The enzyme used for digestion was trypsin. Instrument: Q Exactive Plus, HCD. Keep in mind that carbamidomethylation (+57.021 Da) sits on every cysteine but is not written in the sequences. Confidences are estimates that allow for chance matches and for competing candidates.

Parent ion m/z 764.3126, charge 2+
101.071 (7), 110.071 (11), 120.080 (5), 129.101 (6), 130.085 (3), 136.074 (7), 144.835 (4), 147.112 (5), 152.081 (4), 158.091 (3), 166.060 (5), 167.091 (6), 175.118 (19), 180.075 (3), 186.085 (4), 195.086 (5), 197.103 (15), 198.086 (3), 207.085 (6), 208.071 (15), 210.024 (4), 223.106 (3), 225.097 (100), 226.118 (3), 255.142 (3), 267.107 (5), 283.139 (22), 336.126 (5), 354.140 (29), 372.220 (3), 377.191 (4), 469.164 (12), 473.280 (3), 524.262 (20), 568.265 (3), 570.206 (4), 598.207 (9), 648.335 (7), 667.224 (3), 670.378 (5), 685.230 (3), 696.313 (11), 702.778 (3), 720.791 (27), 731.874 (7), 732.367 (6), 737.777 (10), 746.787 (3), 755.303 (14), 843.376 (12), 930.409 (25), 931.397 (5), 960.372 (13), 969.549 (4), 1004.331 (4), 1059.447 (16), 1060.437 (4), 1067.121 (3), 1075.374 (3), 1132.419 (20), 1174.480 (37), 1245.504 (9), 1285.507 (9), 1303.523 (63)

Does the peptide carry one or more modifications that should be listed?
No modification to report.

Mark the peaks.
175.118 = y1 +R, 377.191 = y3 +AM, 524.262 = y4 +F, 696.313 = y6 +GD, 843.376 = y7 +F, 930.409 = y8 +S, 1059.447 = y9 +E, 1174.480 = y10 +D, 1303.523 = y11 +E, 720.791 = y12(2+) +H, 225.097 = b2 +SH, 354.140 = b3 +E, 469.164 = b4 +D, 598.207 = b5 +E, 685.230 = b6 +S, 158.091 = y1-NH3, 1285.507 = y11-H2O, 207.085 = b2-H2O, 336.126 = b3-H2O, 667.224 = b6-H2O, 197.103 = a2, 755.303 = precursor-H2O(2+), 267.107 = int HE, 110.071 = imm. H, 120.080 = imm. F

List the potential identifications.
SHEDESFGDFAMR
Est. probability: 99%

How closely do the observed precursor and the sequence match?
Compared with the calculated m/z (764.3121), the error amounts to +0.7 ppm.

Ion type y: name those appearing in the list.
y1, y3, y4, y6, y7, y8, y9, y10, y11 and y12.

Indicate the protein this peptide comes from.
assimilatory sulfite reductase (ferredoxin) (AXG93_2520s1130, A0A176W3K7), residues 725 to 737; the same sequence is also encoded elsewhere (other genes: 1).

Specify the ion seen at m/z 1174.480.
The ion at m/z 1174.480 is y10, corresponding to the last 10 residues (DESFGDFAMR), charge 1+.